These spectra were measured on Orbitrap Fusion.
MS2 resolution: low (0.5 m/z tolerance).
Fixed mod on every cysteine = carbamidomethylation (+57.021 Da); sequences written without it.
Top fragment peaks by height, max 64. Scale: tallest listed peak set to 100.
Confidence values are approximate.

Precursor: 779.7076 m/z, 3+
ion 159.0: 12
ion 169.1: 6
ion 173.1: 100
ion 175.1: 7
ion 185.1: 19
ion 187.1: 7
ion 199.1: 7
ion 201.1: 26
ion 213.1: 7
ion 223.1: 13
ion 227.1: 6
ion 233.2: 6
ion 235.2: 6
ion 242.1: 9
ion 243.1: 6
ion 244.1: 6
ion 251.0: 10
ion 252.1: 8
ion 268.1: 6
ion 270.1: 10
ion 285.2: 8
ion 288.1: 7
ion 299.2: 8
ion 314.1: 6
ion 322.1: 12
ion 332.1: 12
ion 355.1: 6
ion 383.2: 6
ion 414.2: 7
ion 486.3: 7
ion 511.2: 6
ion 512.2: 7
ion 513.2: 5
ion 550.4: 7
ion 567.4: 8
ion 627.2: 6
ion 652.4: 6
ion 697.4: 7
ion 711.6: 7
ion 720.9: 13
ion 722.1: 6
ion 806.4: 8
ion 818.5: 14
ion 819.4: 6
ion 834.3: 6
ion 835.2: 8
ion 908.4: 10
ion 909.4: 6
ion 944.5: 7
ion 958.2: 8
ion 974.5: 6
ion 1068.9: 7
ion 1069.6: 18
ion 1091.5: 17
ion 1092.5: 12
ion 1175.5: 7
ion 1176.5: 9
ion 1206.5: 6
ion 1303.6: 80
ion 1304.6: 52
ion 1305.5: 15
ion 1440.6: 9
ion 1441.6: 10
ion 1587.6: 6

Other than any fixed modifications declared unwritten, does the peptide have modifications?
Yes. What should be reported: a heavy SILAC label on R20.

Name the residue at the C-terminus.
Arginine, i.e. R.

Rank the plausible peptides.
TVSYAVEFHPDTGDIIMEFR(+10), 99%

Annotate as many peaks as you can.
y1 = 185.1, y2 = 332.1, y6 = 818.5, y9 = 1091.5, y10 = 1206.5, y11 = 1303.6, y11²⁺ = 652.4, y12 = 1440.6, y12²⁺ = 720.9, y13 = 1587.6, y15²⁺ = 908.4, b2 = 201.1, b3 = 288.1, y2-H2O = 314.1, b3-H2O = 270.1, a2 = 173.1, y6 iso1 = 819.4, y9 iso1 = 1092.5, y11 iso1 = 1304.6, y12 iso1 = 1441.6

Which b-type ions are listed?
b2 and b3.

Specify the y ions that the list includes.
y1, y2, y6, y9, y10, y11, y12, y13 and y15.